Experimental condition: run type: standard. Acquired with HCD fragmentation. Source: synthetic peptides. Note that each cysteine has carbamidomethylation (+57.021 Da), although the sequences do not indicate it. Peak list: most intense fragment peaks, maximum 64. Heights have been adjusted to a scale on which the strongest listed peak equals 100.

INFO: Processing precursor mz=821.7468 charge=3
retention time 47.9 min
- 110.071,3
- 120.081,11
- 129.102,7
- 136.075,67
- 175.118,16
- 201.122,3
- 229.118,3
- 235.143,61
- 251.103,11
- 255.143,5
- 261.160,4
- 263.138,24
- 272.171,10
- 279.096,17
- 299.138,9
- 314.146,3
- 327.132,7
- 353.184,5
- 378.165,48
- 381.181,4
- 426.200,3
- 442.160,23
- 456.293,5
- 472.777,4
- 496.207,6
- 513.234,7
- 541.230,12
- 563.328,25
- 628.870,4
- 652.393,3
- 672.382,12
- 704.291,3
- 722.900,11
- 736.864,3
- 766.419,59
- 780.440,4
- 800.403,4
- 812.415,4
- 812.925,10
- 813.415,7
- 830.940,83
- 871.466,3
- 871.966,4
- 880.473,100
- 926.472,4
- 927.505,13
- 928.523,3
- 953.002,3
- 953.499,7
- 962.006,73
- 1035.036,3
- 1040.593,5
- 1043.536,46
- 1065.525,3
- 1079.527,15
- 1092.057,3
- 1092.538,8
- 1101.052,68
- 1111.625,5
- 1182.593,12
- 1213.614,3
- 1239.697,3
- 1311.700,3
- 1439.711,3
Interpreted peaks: 175.118 y(1), 272.171 y(2), 456.293 y(4), 472.777 y(8)++, 628.870 y(11)++, 672.382 y(12)++, 722.900 y(13)++, 766.419 y(14)++, 830.940 y(15)++, 880.473 y(16)++, 962.006 y(17)++, 1043.536 y(18)++, 1101.052 y(19)++, 1182.593 y(20)++, 263.138 b(2), 378.165 b(3), 541.230 b(4), 704.291 b(5), 255.143 y(2)-NH3, 652.393 y(6)-NH3, 780.440 y(7)-NH3, 927.505 y(8)-NH3, 1040.593 y(9)-NH3, 1111.625 y(10)-NH3, 1239.697 y(11)-NH3, 871.466 y(16)-H2O++, 871.966 y(16)-NH3++, 953.002 y(17)-H2O++, 953.499 y(17)-NH3++, 1092.057 y(19)-H2O++, 1092.538 y(19)-NH3++, 235.143 a(2), 513.234 a(4), 201.122 int. VE-CO, 229.118 int. VE, 251.103 int. YD-CO, 261.160 int. IF, 279.096 int. YD, 299.138 int. YY-CO, 327.132 int. YY, 426.200 int. YYV, 442.160 int. YDY, 120.081 imm. F, 136.075 imm. Y
Suggested sequence: VYDYYVESTSQAIFQGRLAPR [very high]
Modifications: none; Precursor mass error: -1.8 ppm; Share of listed intensity explained: 88%; Neutral mass: 2462.219 Da; Order not fixed by the main ion series: Q11-I13, F14-R17, L18-A19